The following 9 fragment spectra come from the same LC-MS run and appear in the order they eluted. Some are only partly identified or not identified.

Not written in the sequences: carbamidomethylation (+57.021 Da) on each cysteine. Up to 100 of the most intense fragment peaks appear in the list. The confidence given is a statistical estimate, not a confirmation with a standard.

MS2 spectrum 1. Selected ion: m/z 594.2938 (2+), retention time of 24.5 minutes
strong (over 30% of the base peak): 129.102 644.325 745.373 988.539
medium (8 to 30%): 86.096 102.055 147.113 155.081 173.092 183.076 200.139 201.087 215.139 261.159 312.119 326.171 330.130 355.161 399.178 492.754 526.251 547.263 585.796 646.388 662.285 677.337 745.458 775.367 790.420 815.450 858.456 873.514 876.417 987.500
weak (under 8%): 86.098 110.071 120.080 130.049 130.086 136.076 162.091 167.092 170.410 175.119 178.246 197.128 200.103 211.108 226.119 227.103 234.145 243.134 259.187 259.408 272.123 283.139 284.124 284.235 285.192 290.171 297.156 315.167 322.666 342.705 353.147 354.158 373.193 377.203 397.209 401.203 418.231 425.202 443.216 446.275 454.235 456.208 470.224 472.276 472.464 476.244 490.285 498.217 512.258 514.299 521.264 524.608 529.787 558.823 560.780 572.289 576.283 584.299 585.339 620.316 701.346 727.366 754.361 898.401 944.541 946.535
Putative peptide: EAELTPEQE(+14.02)K [fairly confident, 90%]
PTMs: methylation on E9; Precursor mass error: +1.1 ppm; Measured neutral mass: 1186.573 Da
Ion assignments:
- 147.11: y1
- 290.17: y2
- 418.23: y3
- 644.33: y5
- 322.67: y5(2+)
- 745.37: y6
- 373.19: y6(2+)
- 858.46: y7
- 987.50: y8
- 201.09: b2
- 330.13: b3
- 443.22: b4
- 129.10: y1-H2O
- 130.09: y1-NH3
- 401.20: y3-NH3
- 727.37: y6-H2O
- 521.26: y9-NH3(2+)
- 183.08: b2-H2O
- 312.12: b3-H2O
- 425.20: b4-H2O
- 526.25: b5-H2O
- 102.06: a1
- 173.09: a2
- 355.16: internal PEQ
- 456.21: internal TPEQ
- 498.22: internal PEQE(+14.02)
- 86.10: imm L/I

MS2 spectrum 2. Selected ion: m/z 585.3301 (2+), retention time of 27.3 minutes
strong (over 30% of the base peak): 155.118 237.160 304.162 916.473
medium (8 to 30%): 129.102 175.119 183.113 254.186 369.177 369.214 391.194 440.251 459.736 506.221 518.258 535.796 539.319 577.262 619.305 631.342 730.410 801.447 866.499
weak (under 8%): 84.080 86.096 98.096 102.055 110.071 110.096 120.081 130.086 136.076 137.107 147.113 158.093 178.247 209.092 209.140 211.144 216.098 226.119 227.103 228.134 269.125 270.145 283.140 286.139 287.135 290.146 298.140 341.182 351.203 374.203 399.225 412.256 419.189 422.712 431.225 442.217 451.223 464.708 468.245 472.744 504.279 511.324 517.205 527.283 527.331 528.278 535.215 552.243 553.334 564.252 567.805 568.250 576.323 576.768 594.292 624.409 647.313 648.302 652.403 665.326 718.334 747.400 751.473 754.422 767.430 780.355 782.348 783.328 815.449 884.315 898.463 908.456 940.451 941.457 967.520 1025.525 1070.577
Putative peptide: none found
Measured neutral mass: 1168.646 Da

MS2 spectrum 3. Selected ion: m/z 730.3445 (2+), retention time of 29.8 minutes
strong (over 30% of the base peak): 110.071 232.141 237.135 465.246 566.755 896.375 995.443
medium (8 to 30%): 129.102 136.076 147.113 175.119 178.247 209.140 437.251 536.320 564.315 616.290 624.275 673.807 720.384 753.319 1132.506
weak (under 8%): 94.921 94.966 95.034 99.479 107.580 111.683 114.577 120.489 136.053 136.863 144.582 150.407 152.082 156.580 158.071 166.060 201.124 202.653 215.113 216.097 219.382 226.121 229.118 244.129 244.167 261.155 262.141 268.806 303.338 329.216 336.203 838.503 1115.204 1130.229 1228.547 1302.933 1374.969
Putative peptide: LDVHVE(+14.02)ENYDGR [fairly confident, 90%]
PTMs: methylation on E6; Precursor mass error: +0.4 ppm; Measured neutral mass: 1458.674 Da
Ion assignments:
- 175.12: y1
- 232.14: y2
- 624.28: y5
- 753.32: y6
- 896.38: y7
- 995.44: y8
- 1132.51: y9
- 566.76: y9(2+)
- 616.29: y10(2+)
- 673.81: y11(2+)
- 229.12: b2
- 465.25: b4
- 564.32: b5
- 1228.55: b10
- 215.11: y2-NH3
- 201.12: a2
- 437.25: a4
- 536.32: a5
- 209.14: internal VH-CO
- 237.14: internal VH
- 336.20: internal VHV
- 110.07: imm H
- 136.08: imm Y

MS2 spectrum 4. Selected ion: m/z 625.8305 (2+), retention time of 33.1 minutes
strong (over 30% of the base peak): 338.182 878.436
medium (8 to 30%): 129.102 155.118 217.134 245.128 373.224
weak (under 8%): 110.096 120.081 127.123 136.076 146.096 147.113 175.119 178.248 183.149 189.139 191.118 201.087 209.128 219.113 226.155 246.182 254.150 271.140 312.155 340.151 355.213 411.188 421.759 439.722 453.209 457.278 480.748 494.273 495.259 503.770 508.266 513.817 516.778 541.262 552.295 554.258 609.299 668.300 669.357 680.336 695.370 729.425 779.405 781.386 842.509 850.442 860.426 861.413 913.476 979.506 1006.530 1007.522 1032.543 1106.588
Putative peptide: (+26.02)-FAKPINTDYR [tentative, 55%]
Measured neutral mass: 1249.646 Da
Ion assignments:
- 175.12: y1
- 338.18: y2
- 453.21: y3
- 554.26: y4
- 668.30: y5
- 781.39: y6
- 878.44: y7
- 439.72: y7(2+)
- 1006.53: y8
- 503.77: y8(2+)
- 245.13: b2
- 373.22: b3
- 913.48: b8
- 860.43: y7-H2O
- 861.41: y7-NH3
- 495.26: y8-NH3(2+)
- 355.21: b3-H2O
- 146.10: a1
- 217.13: a2
- 226.16: internal KP
- 541.26: internal PINTD
- 120.08: imm F
- 136.08: imm Y

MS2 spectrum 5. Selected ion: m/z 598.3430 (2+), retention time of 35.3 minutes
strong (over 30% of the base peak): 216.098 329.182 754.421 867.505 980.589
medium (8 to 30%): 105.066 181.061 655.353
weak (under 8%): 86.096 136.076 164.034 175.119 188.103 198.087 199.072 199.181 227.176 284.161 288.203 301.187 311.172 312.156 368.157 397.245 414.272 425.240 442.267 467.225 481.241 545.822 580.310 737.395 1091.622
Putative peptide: SQLIVNGN(-17.03)VIR [doubtful, 35%]; SQLIVN(-17.03)GNVIR [doubtful, 35%]
Measured neutral mass: 1194.671 Da
Ion assignments, assuming the first:
- 175.12: y1
- 288.20: y2
- 655.35: y6
- 754.42: y7
- 867.51: y8
- 980.59: y9
- 216.10: b2
- 329.18: b3
- 442.27: b4
- 737.40: y7-NH3
- 1091.62: y10-NH3
- 198.09: b2-H2O
- 199.07: b2-NH3
- 311.17: b3-H2O
- 312.16: b3-NH3
- 425.24: b4-NH3
- 188.10: a2
- 301.19: a3
- 414.27: a4
- 199.18: internal LI-CO
- 227.18: internal LI
- 368.16: internal VNGN(-17.03)
- 86.10: imm L/I

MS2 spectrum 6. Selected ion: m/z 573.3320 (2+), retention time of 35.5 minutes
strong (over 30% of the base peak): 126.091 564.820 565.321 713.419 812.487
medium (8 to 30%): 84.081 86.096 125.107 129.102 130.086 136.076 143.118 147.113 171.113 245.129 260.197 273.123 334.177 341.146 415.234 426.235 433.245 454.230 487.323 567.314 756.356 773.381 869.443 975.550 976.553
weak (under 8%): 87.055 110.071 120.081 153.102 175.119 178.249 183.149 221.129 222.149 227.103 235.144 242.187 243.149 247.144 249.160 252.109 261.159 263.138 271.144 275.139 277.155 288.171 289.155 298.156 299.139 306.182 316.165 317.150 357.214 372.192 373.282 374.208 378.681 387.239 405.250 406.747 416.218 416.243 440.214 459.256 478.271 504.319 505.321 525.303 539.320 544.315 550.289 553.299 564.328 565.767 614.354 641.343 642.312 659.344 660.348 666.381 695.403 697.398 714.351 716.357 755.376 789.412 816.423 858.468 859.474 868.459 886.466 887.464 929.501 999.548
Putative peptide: (+42.01)-KYVPENILK [fairly confident, 90%]
PTMs: acetylation on the N-terminus; Precursor mass error: +0.2 ppm; Measured neutral mass: 1144.649 Da
Ion assignments:
- 147.11: y1
- 260.20: y2
- 373.28: y3
- 487.32: y4
- 713.42: y6
- 357.21: y6(2+)
- 812.49: y7
- 406.75: y7(2+)
- 975.55: y8
- 171.11: b1
- 334.18: b2
- 433.25: b3
- 659.34: b5
- 773.38: b6
- 886.47: b7
- 999.55: b8
- 129.10: y1-H2O
- 130.09: y1-NH3
- 242.19: y2-H2O
- 695.40: y6-H2O
- 316.17: b2-H2O
- 317.15: b2-NH3
- 415.23: b3-H2O
- 416.22: b3-NH3
- 642.31: b5-NH3
- 755.38: b6-H2O
- 756.36: b6-NH3
- 378.68: b6-NH3(2+)
- 868.46: b7-H2O
- 869.44: b7-NH3
- 143.12: a1
- 306.18: a2
- 405.25: a3
- 858.47: a7
- 564.33: precursor-H2O(2+)
- 564.82: precursor-NH3(2+)
- 227.10: internal PE
- 235.14: internal YV-CO
- 263.14: internal YV
- 341.15: internal PEN
- 440.21: internal VPEN
- 454.23: internal PENI
- 567.31: internal PENIL
- 84.08: imm K-NH3
- 86.10: imm L/I
- 87.06: imm N
- 136.08: imm Y
- 565.32: precursor-NH3(2+) M+1
- 859.47: a7 M+1
- 887.46: b7 M+1
- 976.55: y8 M+1

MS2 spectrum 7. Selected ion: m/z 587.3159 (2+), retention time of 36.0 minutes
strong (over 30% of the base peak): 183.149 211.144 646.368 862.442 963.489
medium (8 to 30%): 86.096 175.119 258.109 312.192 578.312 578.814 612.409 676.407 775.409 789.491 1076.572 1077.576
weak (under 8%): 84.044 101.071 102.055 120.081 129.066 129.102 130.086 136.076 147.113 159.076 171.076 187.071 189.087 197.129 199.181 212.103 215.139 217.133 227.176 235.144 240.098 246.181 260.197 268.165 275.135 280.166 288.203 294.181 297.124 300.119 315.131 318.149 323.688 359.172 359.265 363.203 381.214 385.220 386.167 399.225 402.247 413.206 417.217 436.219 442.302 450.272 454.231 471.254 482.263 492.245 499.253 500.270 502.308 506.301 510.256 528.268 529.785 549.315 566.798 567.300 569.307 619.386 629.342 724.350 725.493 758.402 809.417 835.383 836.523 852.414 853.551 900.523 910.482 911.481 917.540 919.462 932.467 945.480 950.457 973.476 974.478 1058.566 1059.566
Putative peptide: PLTSEPFNLR [confident, 99%]
PTMs: none; Precursor mass error: -1.5 ppm; Measured neutral mass: 1172.617 Da; Peptide ends: one end was not made by the enzyme
Ion assignments:
- 175.12: y1
- 288.20: y2
- 402.25: y3
- 549.32: y4
- 646.37: y5
- 323.69: y5(2+)
- 775.41: y6
- 862.44: y7
- 963.49: y8
- 1076.57: y9
- 211.14: b2
- 312.19: b3
- 399.23: b4
- 528.27: b5
- 385.22: y3-NH3
- 629.34: y5-NH3
- 945.48: y8-H2O
- 1058.57: y9-H2O
- 529.79: y9-H2O(2+)
- 294.18: b3-H2O
- 381.21: b4-H2O
- 510.26: b5-H2O
- 183.15: a2
- 500.27: a5
- 578.31: precursor-H2O(2+)
- 171.08: internal TS-H2O
- 189.09: internal TS
- 197.13: internal LT-H2O
- 215.14: internal LT
- 359.17: internal PFN
- 84.04: imm E-H2O
- 86.10: imm L/I
- 102.06: imm E
- 120.08: imm F
- 578.81: precursor-H2O(2+) M+1
- 1059.57: y9-H2O M+1
- 1077.58: y9 M+1

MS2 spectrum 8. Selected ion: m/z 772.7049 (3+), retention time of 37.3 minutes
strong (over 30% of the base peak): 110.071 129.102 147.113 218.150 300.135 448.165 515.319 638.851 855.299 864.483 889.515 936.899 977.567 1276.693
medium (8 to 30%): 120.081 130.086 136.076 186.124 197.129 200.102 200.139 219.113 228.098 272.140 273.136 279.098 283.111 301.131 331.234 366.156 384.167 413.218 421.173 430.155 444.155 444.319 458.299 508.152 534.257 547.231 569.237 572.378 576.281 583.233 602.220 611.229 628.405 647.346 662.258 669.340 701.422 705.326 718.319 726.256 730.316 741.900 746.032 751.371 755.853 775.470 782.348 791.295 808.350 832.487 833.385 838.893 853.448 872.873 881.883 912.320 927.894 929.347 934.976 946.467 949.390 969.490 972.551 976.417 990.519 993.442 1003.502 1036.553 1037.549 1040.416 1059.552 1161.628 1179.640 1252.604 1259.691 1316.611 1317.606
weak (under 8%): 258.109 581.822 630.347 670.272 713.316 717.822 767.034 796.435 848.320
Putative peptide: M(+15.99)YHYDEGKPW(+15.99)LYEQLIAK [fairly confident, 90%]
PTMs: oxidation on M1 and oxidation on W10; Precursor mass error: -0.2 ppm; Measured neutral mass: 2315.093 Da
Ion assignments:
- 147.11: y1
- 218.15: y2
- 331.23: y3
- 444.32: y4
- 572.38: y5
- 701.42: y6
- 864.48: y7
- 977.57: y8
- 1179.64: y9
- 1276.69: y10
- 638.85: y10(2+)
- 853.45: y14(2+)
- 934.98: y15(2+)
- 1003.50: y16(2+)
- 669.34: y16(3+)
- 448.17: b3
- 611.23: b4
- 726.26: b5
- 855.30: b6
- 912.32: b7
- 1040.42: b8
- 569.24: b9(2+)
- 670.27: b10(2+)
- 808.35: b12(2+)
- 872.87: b13(2+)
- 936.90: b14(2+)
- 993.44: b15(2+)
- 129.10: y1-H2O
- 130.09: y1-NH3
- 200.14: y2-H2O
- 1161.63: y9-H2O
- 384.17: b3-CH4SO
- 430.16: b3-H2O
- 547.23: b4-CH4SO
- 662.26: b5-CH4SO
- 791.30: b6-CH4SO
- 848.32: b7-CH4SO
- 976.42: b8-CH4SO
- 927.89: b14-H2O(2+)
- 283.11: a2
- 583.23: a4
- 751.37: precursor-CH4SO(3+)
- 767.03: precursor-NH3(3+)
- 186.12: internal GK
- 258.11: internal EQ
- 272.14: internal PW(+15.99)-CO
- 273.14: internal YH-CO
- 279.10: internal YD
- 300.14: internal PW(+15.99)
- 301.13: internal YH
- 413.22: internal PW(+15.99)L
- 421.17: internal YEQ
- 534.26: internal LYEQ
- 576.28: internal PW(+15.99)LY
- 705.33: internal PW(+15.99)LYE
- 833.39: internal PW(+15.99)LYEQ
- 110.07: imm H
- 136.08: imm Y

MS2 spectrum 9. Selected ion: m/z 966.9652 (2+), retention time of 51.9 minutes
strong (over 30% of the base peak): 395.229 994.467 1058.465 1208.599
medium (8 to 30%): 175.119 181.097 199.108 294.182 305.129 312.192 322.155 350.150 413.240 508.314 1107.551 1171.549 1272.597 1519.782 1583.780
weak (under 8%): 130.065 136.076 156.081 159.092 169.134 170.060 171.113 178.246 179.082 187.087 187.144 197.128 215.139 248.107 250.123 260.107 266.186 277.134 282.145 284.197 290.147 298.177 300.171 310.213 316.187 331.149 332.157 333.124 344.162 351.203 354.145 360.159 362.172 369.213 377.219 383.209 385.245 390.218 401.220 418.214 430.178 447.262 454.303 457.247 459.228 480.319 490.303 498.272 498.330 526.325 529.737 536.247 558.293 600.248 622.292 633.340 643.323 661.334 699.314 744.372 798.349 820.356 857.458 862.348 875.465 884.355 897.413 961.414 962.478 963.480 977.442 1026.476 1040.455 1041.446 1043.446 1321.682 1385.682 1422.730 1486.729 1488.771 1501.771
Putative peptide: WYPTITIPVM(+31.99)VYM(+15.99)DR [fairly confident, 90%]
PTMs: dioxidation on M10 and oxidation on M13; Precursor mass error: -0.2 ppm; Measured neutral mass: 1931.916 Da
Ion assignments:
- 175.12: y1
- 290.15: y2
- 600.25: y4
- 699.31: y5
- 862.35: y6
- 961.41: y7
- 1058.47: y8
- 529.74: y8(2+)
- 1171.55: y9
- 1272.60: y10
- 1385.68: y11
- 1486.73: y12
- 1583.78: y13
- 350.15: b2
- 661.33: b5
- 875.47: b7
- 536.25: y4-CH4SO
- 798.35: y6-CH4SO
- 897.41: y7-CH4SO
- 994.47: y8-CH4SO
- 1040.46: y8-H2O
- 1041.45: y8-NH3
- 1107.55: y9-CH4SO
- 1208.60: y10-CH4SO
- 1321.68: y11-CH4SO
- 1422.73: y12-CH4SO
- 1519.78: y13-CH4SO
- 643.32: b5-H2O
- 744.37: b6-H2O
- 857.46: b7-H2O
- 322.16: a2
- 633.34: a5
- 294.18: internal PTI-H2O
- 298.18: internal TIT-H2O
- 310.21: internal IPV
- 312.19: internal PTI
- 316.19: internal TIT
- 344.16: internal YPT-H2O
- 360.16: internal PVM(+31.99)
- 362.17: internal YPT
- 413.24: internal PTIT
- 459.23: internal PVM(+31.99)V
- 526.33: internal PTITI
- 622.29: internal PVM(+31.99)VY
- 136.08: imm Y
- 159.09: imm W

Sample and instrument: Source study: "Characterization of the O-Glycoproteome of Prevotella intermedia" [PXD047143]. Derived from Prevotella intermedia ATCC 25611 = DSM 20706. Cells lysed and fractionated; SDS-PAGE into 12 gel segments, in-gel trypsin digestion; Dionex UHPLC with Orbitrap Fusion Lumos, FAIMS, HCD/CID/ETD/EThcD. Enzymatic digestion was performed using trypsin. Mass spectrometer used: Orbitrap Fusion Lumos.